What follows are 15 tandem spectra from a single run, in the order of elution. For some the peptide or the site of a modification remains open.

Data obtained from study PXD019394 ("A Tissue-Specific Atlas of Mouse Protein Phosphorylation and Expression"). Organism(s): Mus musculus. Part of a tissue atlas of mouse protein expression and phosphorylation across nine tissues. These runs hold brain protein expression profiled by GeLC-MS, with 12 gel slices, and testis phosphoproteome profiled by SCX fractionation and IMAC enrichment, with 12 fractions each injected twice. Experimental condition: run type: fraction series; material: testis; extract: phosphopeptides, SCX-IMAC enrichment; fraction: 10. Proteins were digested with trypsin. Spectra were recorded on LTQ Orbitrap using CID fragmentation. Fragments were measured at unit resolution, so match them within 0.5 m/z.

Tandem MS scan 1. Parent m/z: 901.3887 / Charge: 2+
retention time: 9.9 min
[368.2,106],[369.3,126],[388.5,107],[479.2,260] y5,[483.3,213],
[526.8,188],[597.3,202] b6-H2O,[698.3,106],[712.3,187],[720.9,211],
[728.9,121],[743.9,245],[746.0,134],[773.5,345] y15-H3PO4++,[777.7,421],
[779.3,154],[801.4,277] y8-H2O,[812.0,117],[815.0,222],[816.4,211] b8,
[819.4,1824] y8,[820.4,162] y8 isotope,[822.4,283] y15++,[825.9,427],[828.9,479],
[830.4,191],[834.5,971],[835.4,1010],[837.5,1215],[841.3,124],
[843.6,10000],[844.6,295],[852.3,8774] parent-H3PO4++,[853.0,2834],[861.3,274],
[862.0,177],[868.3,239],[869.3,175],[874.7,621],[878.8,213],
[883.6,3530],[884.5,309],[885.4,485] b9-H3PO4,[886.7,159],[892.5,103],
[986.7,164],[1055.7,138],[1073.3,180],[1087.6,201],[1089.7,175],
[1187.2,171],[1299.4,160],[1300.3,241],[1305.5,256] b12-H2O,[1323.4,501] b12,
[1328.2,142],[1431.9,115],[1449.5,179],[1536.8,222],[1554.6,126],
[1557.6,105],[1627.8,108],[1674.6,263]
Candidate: SAAQQENSS(+79.97)PSRGSSTK
Match confidence: 0.95
Share of listed intensity explained: 32%; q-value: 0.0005; Source protein: CDKN2A-interacting protein (Cdkn2aip, Q8BI72)

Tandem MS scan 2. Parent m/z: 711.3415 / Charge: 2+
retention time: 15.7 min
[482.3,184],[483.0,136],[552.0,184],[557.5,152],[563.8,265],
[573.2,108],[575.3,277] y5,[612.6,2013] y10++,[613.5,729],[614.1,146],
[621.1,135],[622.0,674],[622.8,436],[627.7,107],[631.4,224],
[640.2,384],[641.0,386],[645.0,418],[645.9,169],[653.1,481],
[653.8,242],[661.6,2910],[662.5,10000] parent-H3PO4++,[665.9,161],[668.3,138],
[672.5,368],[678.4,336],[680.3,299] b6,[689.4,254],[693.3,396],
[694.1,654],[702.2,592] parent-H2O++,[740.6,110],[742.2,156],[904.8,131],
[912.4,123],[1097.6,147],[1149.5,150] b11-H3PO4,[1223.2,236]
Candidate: TPPQQKS(+79.97)PTTTR
Match confidence: 0.90
Share of listed intensity explained: 53%; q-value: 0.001; Source protein: DENN domain-containing protein 5B (Dennd5b, A2RSQ0)

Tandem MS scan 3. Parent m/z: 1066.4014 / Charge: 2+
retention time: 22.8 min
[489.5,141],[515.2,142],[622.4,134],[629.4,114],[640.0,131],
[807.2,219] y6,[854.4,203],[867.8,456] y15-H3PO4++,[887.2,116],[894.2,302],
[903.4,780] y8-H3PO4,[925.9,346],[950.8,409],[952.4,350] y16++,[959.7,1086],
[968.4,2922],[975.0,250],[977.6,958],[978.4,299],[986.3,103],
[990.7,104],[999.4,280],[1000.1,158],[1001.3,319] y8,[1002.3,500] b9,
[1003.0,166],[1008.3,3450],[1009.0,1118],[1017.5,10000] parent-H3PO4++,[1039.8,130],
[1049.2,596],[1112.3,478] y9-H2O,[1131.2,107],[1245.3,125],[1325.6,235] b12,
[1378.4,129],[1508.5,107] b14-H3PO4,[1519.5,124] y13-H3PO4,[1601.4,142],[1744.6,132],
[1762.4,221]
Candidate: IDASKNEEDEGHS(+79.97)NSS(+79.97)PR
Match confidence: 0.45
Lower-ranked matches: IDASKNEEDEGHSNS(+79.97)S(+79.97)PR, 0.45; IDASKNEEDEGHS(+79.97)NS(+79.97)SPR, 0.10
Localization is not certain.
Source protein: Heterogeneous nuclear ribonucleoprotein D0 (Hnrnpd, Q60668)

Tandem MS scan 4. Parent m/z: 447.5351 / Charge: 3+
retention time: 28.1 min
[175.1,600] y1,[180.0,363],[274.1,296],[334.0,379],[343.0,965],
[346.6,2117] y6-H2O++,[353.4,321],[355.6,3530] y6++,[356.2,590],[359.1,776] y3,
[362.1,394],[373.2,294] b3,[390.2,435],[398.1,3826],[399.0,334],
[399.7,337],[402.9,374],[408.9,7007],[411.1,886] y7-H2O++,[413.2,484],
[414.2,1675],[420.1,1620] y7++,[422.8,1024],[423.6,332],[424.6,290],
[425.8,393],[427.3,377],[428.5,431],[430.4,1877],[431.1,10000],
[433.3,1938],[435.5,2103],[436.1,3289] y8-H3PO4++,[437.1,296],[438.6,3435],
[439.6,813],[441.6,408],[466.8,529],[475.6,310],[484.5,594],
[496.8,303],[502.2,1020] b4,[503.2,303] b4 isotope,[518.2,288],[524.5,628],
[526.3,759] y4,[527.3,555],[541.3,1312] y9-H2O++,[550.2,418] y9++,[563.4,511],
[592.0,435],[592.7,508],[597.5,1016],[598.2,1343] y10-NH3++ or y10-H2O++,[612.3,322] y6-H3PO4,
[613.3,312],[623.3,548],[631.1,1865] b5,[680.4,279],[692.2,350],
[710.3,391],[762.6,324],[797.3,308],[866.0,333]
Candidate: KLMEEPSS(+79.97)PSR
Match confidence: 0.95
Share of listed intensity explained: 29%; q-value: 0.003; Source protein: Membrane-anchored junction protein (Majin, Q9D992)

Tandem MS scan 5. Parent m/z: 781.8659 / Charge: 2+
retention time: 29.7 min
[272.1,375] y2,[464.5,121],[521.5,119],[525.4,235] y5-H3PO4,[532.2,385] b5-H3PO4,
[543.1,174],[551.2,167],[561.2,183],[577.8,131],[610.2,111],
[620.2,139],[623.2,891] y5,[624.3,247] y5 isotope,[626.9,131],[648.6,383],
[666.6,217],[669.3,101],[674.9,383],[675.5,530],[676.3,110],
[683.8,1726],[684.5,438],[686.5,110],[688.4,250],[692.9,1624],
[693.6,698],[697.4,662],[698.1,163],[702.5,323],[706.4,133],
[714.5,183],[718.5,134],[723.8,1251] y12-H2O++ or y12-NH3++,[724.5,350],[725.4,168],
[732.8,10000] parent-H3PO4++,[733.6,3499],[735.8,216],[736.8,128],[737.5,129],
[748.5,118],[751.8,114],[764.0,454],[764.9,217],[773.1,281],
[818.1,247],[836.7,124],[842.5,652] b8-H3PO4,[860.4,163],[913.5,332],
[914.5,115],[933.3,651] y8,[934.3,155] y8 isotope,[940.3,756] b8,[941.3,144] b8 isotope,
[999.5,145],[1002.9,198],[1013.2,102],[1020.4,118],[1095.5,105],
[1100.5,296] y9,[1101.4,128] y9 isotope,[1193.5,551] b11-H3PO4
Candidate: VLLHS(+79.97)PGRPSS(+79.97)PR
Match confidence: 0.85
Lower-ranked matches: VLLHS(+79.97)PGRPS(+79.97)SPR, 0.15
Localization is not certain.
Share of listed intensity explained: 50%; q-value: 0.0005; Source protein: PDZ and LIM domain protein 2 (Pdlim2, Q8R1G6)

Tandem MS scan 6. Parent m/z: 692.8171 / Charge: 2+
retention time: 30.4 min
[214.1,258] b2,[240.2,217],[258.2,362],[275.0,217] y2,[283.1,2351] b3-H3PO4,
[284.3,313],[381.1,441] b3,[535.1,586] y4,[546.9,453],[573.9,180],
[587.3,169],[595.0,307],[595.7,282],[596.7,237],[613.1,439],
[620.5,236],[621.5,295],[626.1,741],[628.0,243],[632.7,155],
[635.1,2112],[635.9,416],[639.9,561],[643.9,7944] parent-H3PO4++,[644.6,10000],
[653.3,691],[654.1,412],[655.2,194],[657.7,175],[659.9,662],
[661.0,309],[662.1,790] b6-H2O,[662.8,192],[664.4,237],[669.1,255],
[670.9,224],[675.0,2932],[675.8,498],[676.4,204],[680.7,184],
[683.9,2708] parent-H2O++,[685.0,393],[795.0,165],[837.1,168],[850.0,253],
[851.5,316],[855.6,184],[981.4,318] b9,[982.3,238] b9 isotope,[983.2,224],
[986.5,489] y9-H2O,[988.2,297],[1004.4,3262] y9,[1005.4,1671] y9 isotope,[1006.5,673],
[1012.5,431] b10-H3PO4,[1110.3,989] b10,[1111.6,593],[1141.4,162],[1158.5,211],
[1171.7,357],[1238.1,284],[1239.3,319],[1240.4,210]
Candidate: RGS(+79.97)PTTGLMEQK
Match confidence: 0.98
Share of listed intensity explained: 43%; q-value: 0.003; Source protein: Protein FAM83H (Fam83h, Q148V8)

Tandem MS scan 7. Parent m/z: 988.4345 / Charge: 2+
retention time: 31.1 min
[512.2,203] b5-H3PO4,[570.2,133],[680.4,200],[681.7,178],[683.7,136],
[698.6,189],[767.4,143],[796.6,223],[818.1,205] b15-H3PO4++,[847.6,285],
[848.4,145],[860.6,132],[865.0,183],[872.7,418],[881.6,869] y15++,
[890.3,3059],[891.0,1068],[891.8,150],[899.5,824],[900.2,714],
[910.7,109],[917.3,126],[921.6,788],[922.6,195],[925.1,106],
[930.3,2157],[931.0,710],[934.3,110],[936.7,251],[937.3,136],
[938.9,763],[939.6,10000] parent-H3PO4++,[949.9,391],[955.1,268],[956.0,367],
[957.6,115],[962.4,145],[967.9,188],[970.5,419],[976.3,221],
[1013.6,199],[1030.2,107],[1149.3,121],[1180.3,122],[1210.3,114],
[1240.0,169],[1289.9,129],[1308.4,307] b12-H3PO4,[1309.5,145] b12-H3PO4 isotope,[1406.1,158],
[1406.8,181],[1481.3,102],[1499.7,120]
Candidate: LTLS(+79.97)DGES(+79.97)GEEKPTKPK
Match confidence: 0.70
Lower-ranked matches: LT(+79.97)LSDGES(+79.97)GEEKPTKPK, 0.30
Localization is not certain.
Source protein: Transcriptional regulator ATRX (Atrx, Q61687)

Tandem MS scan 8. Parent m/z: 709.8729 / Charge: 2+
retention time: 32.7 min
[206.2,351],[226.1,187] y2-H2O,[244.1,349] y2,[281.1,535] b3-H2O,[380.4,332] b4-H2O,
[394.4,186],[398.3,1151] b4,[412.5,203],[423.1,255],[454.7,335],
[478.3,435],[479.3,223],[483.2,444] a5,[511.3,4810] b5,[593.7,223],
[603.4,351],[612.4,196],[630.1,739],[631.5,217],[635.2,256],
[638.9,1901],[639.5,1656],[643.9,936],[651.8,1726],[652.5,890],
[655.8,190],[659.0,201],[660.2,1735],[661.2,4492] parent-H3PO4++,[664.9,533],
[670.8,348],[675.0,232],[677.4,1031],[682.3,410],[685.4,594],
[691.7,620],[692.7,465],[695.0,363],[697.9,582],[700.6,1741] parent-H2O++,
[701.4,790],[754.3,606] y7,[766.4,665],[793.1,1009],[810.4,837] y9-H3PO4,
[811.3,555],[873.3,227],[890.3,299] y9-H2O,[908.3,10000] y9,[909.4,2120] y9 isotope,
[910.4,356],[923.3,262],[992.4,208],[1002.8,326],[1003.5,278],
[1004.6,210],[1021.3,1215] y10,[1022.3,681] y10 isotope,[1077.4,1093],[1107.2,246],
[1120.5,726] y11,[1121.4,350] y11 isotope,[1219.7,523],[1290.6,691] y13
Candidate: KAVVLPGGNATS(+79.97)PK
Match confidence: 0.90
Lower-ranked matches: KAVVLPGGNAT(+79.97)SPK, 0.10
Localization is not certain.
Share of listed intensity explained: 56%; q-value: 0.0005; Source protein: Zinc finger protein 687 (Znf687, Q9D2D7)

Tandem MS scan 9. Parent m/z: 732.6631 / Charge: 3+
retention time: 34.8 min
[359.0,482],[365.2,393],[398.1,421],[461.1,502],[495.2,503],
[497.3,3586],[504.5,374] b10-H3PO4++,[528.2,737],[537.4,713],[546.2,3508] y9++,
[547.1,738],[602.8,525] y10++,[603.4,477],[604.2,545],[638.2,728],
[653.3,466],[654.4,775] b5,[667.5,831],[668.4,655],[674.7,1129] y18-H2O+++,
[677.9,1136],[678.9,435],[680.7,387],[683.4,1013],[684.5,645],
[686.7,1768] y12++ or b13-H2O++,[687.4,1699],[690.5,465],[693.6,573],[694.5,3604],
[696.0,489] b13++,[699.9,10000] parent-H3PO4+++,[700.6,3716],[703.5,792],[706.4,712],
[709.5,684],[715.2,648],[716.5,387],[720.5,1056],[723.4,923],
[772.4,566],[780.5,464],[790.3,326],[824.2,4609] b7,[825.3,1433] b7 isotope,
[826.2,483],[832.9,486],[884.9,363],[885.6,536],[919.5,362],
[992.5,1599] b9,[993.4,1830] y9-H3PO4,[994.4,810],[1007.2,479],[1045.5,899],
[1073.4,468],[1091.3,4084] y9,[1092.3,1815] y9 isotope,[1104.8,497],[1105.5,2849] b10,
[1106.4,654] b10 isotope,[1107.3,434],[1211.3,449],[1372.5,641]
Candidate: RSS(+79.97)DQAVPAIPTSNSYS(+79.97)KK
Match confidence: 0.25
Lower-ranked matches: RS(+79.97)SDQAVPAIPTSNSYS(+79.97)KK, 0.20; RSS(+79.97)DQAVPAIPTSNS(+79.97)YSKK, 0.20; RS(+79.97)SDQAVPAIPTSNS(+79.97)YSKK, 0.15
Localization is not certain.

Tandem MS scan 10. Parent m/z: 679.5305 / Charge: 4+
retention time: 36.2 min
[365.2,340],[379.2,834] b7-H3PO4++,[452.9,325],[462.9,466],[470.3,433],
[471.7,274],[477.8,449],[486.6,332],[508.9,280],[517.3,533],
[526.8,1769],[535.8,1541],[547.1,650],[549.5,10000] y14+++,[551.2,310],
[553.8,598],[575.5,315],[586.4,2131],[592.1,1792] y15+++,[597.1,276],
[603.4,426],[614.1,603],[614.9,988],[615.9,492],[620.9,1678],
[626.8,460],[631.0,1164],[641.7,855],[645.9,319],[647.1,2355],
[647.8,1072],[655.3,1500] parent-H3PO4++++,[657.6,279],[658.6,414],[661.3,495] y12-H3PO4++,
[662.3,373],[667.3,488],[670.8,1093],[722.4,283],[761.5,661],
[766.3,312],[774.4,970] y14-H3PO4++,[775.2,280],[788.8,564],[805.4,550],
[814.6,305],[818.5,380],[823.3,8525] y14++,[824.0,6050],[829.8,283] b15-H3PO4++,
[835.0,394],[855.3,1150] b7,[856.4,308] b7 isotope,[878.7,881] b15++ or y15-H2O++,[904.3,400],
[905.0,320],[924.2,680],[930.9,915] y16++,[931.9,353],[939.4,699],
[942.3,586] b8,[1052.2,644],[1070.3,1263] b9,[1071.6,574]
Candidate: S(+79.97)RSESDLSQPESDEEGYALS(+79.97)GRR
Match confidence: 0.35
Lower-ranked matches: SRS(+79.97)ESDLSQPESDEEGYALS(+79.97)GRR, 0.20; SRSES(+79.97)DLSQPESDEEGYALS(+79.97)GRR, 0.20; S(+79.97)RSESDLSQPES(+79.97)DEEGYALSGRR, 0.05
Localization is not certain.
Source protein: HECT-type E3 ubiquitin transferase (Herc1, E9PZP8)

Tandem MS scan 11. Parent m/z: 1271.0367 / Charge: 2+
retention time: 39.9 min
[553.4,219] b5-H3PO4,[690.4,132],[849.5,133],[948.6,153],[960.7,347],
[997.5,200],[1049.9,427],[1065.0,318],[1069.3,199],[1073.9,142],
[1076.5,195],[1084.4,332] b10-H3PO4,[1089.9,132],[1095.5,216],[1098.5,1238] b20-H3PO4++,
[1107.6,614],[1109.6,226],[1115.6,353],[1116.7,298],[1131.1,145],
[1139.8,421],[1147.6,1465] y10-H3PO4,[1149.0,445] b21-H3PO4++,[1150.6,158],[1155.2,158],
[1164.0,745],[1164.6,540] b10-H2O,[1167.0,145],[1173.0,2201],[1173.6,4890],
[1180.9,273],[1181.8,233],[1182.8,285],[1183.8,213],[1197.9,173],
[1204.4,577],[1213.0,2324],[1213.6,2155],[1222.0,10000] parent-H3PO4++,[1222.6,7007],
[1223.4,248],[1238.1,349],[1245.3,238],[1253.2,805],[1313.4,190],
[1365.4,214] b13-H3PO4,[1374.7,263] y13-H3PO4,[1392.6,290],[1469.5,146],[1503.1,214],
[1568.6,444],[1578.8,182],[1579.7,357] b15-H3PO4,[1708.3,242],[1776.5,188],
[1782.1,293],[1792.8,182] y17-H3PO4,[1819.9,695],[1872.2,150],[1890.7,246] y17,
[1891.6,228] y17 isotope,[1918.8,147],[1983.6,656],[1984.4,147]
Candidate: RVIS(+79.97)DSESDIGGS(+79.97)DVEFKPDTK
Match confidence: 0.85
Share of listed intensity explained: 33%; Source protein: DNA mismatch repair protein Msh6 (Msh6, P54276)

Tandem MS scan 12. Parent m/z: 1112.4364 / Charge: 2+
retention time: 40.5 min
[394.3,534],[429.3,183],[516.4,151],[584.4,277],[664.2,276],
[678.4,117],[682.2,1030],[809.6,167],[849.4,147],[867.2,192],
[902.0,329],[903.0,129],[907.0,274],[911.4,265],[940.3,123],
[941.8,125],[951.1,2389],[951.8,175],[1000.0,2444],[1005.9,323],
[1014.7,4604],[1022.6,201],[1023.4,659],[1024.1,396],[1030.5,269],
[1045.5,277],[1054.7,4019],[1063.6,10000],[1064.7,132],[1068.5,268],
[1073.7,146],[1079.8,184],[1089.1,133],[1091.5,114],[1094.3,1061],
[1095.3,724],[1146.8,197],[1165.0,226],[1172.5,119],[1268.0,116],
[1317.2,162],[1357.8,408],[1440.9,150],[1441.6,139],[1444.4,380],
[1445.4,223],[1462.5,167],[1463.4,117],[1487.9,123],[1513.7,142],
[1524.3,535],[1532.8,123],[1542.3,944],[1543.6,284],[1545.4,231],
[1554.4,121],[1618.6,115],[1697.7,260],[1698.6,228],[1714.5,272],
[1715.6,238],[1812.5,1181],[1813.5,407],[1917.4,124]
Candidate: not identified

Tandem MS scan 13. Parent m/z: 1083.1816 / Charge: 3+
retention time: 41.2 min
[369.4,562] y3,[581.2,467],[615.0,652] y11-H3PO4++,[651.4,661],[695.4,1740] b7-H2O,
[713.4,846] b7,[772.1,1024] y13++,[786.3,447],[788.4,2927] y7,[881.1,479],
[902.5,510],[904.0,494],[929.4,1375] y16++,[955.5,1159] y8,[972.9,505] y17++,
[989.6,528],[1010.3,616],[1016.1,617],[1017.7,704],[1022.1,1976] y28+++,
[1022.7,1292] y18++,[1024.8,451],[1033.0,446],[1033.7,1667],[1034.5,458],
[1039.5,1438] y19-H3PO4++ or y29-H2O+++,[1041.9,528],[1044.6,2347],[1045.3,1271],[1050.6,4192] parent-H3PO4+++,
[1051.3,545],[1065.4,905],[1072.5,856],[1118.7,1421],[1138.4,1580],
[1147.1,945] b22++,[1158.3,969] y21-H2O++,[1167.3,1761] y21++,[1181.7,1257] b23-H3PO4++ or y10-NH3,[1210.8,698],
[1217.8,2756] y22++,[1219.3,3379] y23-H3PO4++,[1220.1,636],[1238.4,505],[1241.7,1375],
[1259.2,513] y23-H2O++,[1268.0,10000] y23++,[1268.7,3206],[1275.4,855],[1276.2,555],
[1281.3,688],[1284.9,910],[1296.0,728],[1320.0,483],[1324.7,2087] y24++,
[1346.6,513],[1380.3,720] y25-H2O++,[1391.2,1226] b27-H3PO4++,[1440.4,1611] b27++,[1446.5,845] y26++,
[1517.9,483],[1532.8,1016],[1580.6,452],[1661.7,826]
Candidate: IADGNEITTGTMVSSIDSEKQDS(+79.97)PPPKPPR
Match confidence: 0.85
Share of listed intensity explained: 60%; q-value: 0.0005; Source protein: Tyrosine-protein phosphatase non-receptor type 12 (Ptpn12, P35831)

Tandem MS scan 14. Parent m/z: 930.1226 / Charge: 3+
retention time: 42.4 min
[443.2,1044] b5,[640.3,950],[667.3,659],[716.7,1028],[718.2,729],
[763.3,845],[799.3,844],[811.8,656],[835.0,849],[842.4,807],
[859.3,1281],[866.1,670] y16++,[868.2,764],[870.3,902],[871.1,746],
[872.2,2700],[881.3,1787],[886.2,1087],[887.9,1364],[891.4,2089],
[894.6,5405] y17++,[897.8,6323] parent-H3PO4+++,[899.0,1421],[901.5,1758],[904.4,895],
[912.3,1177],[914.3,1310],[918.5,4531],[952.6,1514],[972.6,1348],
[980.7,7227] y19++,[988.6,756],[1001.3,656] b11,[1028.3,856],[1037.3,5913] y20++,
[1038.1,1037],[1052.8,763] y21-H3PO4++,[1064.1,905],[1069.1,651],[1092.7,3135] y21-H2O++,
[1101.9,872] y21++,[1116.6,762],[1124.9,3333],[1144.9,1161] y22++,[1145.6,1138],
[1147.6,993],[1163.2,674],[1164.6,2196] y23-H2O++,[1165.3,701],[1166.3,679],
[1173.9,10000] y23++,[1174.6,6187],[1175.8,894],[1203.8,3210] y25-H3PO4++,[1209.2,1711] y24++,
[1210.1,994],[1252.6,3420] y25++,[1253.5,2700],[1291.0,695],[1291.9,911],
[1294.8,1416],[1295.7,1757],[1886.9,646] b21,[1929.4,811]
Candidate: VGQSAGSELGDGSLSEVGNAALKHT(+79.97)PVK
Match confidence: 0.70
Lower-ranked matches: VGQSAGSELGDGSLS(+79.97)EVGNAALKHTPVK, 0.20; VGQSAGSELGDGS(+79.97)LSEVGNAALKHTPVK, 0.10
Localization is not certain.
Source protein: Mybl1 protein (Mybl1, Q3ZB50)

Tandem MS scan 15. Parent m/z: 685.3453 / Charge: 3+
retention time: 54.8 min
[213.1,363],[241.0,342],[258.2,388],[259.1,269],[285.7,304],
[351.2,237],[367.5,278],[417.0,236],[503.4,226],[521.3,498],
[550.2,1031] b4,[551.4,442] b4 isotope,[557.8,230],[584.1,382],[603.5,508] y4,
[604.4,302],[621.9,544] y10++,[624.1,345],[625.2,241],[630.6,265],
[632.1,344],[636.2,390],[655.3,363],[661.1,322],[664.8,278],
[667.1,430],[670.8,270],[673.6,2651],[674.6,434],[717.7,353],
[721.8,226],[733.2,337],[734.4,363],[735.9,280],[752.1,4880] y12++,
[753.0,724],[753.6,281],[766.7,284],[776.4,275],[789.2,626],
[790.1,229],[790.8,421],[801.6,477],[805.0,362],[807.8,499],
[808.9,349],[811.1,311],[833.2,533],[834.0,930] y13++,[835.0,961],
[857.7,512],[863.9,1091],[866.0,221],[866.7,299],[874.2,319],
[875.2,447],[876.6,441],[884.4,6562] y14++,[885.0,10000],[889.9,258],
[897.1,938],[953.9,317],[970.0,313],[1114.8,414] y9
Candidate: WVTYFNKPDIDAWELR via the M+1 peak
Match confidence: 0.90
Share of listed intensity explained: 31%